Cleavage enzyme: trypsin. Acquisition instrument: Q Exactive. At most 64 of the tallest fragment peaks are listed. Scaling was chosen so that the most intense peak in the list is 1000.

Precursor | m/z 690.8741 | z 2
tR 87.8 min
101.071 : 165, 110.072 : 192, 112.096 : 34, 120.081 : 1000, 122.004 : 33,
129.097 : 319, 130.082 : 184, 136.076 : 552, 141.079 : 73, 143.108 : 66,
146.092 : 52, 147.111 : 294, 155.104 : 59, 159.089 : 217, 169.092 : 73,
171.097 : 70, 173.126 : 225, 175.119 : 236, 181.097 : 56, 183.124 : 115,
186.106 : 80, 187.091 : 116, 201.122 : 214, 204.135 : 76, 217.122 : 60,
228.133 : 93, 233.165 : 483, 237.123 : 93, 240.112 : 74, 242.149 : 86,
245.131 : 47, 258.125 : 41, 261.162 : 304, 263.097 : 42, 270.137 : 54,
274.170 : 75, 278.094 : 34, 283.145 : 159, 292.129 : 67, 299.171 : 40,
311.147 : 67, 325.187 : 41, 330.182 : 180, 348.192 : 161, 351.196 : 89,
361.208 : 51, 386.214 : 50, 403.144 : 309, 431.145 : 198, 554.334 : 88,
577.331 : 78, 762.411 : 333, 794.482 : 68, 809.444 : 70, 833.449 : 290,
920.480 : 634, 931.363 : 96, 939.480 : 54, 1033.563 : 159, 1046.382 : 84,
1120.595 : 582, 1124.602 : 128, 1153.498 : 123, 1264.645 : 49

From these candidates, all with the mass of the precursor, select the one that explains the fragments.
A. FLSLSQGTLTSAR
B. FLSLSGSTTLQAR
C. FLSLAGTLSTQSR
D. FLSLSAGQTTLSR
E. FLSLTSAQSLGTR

FLSLSAGQTTLSR, listed as D.

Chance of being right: 0.90
Fragment assignments: 175.119 (y1 +R) | 577.331 (y5) | 762.411 (y7 +GQ) | 833.449 (y8 +A) | 920.480 (y9 +S) | 1033.563 (y10 +L) | 1120.595 (y11 +S) | 261.162 (b2 +FL) | 348.192 (b3 +S) | 330.182 (b3-H2O) | 233.165 (a2) | 201.122 (internal LS) | 101.071 (Q immonium) | 120.081 (F immonium)